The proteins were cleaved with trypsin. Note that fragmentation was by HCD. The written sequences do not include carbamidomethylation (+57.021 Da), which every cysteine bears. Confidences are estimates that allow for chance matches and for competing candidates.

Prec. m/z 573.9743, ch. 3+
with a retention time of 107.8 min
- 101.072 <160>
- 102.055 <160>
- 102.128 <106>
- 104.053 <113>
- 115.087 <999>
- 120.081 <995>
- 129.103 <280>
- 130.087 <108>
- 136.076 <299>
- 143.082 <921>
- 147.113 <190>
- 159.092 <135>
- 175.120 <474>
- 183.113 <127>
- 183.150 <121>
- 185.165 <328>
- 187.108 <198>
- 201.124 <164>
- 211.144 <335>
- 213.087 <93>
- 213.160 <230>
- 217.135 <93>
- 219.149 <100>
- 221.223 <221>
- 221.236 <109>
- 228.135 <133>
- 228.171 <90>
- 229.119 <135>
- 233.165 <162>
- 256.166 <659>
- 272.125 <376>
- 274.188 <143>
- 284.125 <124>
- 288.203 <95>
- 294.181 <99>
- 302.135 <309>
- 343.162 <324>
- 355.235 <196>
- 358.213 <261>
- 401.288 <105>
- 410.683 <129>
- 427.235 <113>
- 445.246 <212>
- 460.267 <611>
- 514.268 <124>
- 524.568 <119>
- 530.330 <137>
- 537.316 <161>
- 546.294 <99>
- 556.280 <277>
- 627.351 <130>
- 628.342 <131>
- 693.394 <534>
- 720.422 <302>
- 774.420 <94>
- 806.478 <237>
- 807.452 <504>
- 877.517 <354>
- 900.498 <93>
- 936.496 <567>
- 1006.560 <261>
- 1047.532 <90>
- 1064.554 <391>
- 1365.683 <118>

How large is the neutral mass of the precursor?
From (m/z − 1.00728) × 3 we get 1718.901 Da.

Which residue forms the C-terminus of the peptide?
That is arginine (R).

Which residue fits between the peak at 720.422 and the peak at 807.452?
Taking the difference yields 87.030, in agreement with serine (S), residue mass 87.032.

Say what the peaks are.
ion	m/z
y1 +R	175.120
y2 +V	274.188
y3 +W	460.267
y5 +FI	720.422
y6 +S	807.452
y7 +E	936.496
y8 +Q	1064.554
y11 +SDV	1365.683
b1 +(carb)-V	143.082
b2 +I	256.166
b3 +V	355.235
y8-NH3	1047.532
a1	115.087
a2	228.171
int. IV-CO	185.165
int. VS	187.108
int. IV	213.160
int. VQ	228.135
int. VSD-H2O	284.125
int. VSD	302.135
int. DVQ	343.162
imm Q	101.072
imm E	102.055
imm F	120.081
imm W	159.092

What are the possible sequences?
(carb)-VIVSDVQESFIWVR (0.99)

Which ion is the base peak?
The peak at m/z 115.087 is assigned to a1, which represents the first residue (V), charge 1+, minus CO.

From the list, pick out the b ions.
b1, b2 and b3.